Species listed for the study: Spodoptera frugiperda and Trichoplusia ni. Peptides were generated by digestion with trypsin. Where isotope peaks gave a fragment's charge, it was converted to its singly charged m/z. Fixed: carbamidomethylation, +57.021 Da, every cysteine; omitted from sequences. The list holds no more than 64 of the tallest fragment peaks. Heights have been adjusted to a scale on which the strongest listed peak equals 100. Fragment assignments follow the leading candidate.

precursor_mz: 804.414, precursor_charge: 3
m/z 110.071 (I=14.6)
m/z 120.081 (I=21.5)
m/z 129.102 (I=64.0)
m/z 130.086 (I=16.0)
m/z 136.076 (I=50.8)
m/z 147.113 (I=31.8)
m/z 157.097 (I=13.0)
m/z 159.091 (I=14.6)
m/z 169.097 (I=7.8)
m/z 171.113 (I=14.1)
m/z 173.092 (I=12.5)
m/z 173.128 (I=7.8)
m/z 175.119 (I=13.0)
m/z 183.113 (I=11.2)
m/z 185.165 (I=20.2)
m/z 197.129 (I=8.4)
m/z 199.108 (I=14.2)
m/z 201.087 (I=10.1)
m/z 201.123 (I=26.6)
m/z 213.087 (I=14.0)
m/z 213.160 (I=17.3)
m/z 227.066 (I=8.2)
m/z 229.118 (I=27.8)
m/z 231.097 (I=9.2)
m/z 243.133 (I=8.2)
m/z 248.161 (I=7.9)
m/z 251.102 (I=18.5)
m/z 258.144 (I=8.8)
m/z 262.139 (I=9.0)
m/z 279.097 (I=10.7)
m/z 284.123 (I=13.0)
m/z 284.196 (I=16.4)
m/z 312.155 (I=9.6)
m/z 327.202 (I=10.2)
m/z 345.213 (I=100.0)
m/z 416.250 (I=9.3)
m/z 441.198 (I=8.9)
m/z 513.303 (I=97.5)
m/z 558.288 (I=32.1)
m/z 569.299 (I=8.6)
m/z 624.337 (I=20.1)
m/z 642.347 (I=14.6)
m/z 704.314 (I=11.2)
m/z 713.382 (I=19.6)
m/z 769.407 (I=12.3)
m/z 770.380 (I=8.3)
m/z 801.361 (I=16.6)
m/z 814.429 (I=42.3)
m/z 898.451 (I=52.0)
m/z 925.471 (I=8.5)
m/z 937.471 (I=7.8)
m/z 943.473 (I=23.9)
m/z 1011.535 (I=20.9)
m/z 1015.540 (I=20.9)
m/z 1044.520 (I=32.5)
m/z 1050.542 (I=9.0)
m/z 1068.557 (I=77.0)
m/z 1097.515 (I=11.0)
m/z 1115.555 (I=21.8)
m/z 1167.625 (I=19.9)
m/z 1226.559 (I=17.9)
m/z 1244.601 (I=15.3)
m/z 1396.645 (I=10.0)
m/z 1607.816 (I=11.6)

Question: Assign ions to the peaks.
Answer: y1-H2O = 129.102, y1-NH3 = 130.086, y1 = 147.113, internal GV = 157.097, internal PA = 169.097, internal LG = 171.113, internal AT = 173.092, internal SL-CO = 173.128, internal SL-H2O = 183.113, internal PT = 199.108, internal EA = 201.087, internal SL = 201.123, internal PD = 213.087, internal VE = 229.118, internal TE = 231.097, internal LE = 243.133, y2 = 248.161, internal PDV = 312.155, y3-H2O = 327.202, y3 = 345.213, y4 = 416.250, internal PDVE = 441.198, y5 = 513.303, y6-H2O = 624.337, y6 = 642.347, y7 = 713.382, b7 = 769.407, y8 = 814.429, b8 = 898.451, y9-H2O = 925.471, y9 = 943.473, b9 = 1011.535, y10 = 1044.520, b10-H2O = 1050.542, b10 = 1068.557, y11 = 1115.555, b11 = 1167.625, y12 = 1244.601

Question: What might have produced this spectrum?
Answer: KPDVESLELGVEATETAEPAPTK [very high]

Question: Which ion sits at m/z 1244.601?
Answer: It is y12 at m/z 1244.601: the last 12 residues (EATETAEPAPTK), charge 1+.

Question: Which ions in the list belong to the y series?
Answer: y1, y2, y3, y4, y5, y6, y7, y8, y9, y10, y11 and y12.